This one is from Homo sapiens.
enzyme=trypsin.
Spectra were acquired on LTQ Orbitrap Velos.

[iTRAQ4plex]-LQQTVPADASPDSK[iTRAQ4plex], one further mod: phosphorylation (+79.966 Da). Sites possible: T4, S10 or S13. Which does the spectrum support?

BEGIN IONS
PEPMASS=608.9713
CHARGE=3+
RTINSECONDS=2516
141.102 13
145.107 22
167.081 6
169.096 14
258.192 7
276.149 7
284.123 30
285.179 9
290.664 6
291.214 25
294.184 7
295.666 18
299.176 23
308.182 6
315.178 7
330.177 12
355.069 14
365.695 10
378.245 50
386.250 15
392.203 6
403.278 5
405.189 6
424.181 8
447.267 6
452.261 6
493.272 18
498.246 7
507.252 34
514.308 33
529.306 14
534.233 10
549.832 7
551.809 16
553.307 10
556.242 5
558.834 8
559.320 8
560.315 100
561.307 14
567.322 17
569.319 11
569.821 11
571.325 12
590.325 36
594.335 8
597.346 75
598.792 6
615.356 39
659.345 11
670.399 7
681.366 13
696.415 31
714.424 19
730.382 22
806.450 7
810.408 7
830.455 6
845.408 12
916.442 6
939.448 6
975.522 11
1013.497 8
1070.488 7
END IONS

Modification site S10, peptide [iTRAQ4plex]-LQQTVPADAS[Phospho]PDSK[iTRAQ4plex]. With the modification on S10 there is a fit to y2 at 378.245, y3 at 493.272 and y4 at 590.325; with it on S13 there is not. The observation of y9++ at 556.242, b4 at 615.356 and b5 at 714.424 is consistent with S10 and inconsistent with T4.

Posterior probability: 0.99
Annotated peaks:
- 291.214: y1 +K[iTRAQ4plex]
- 378.245: y2 +S
- 493.272: y3 +D
- 590.325: y4 +P
- 295.666: y4++
- 556.242: y9++
- 258.192: b1 +[iTRAQ4plex]-L
- 386.250: b2 +Q
- 514.308: b3 +Q
- 615.356: b4 +T
- 714.424: b5 +V
- 659.345: y5-H3PO4
- 330.177: y5-H3PO4++
- 730.382: y6-H3PO4
- 365.695: y6-H3PO4++
- 845.408: y7-H3PO4
- 916.442: y8-H3PO4
- 1013.497: y9-H3PO4
- 507.252: y9-H3PO4++
- 597.346: b4-H2O
- 696.415: b5-H2O
- 141.102: internal-PA-CO
- 169.096: internal-PA
- 284.123: internal-PAD
- 145.107: tag ion